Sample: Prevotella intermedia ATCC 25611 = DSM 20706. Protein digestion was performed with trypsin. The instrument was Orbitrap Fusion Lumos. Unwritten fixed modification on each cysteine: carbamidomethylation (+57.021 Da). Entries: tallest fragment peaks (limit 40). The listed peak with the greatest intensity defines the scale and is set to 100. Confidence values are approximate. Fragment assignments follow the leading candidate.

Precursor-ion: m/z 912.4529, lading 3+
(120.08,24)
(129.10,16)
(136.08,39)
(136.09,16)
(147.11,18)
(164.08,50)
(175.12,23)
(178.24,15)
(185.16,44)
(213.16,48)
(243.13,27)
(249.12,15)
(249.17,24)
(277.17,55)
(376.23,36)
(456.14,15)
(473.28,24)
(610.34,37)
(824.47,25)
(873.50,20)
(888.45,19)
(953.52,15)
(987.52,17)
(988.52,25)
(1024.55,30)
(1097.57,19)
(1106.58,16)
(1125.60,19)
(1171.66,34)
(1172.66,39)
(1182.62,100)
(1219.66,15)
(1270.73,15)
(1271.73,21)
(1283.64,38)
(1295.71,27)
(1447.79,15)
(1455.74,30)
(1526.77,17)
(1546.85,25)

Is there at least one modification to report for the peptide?
None to report.

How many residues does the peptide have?
The peptide has 25 residues.

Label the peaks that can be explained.
175.12 [y1] | 473.28 [y4] | 610.34 [y5] | 824.47 [y7] | 953.52 [y8] | 1024.55 [y9] | 1125.60 [y10] | 1182.62 [y11] | 1295.71 [y12] | 1455.74 [y13] | 1526.77 [y14] | 213.16 [b2] | 185.16 [a2] | 249.12 [int(FT)] | 120.08 [imm F] | 136.08 [imm Y]

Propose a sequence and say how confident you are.
1) LVFTYQGDGDLACIGTAETIHALNR, 0.99

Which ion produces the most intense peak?
At m/z 1182.62: y11, corresponding to the last 11 residues (GTAETIHALNR), charge 1+.

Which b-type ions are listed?
b2.

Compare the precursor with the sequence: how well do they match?
Against the calculated m/z of 912.4534, the error is -0.6 ppm.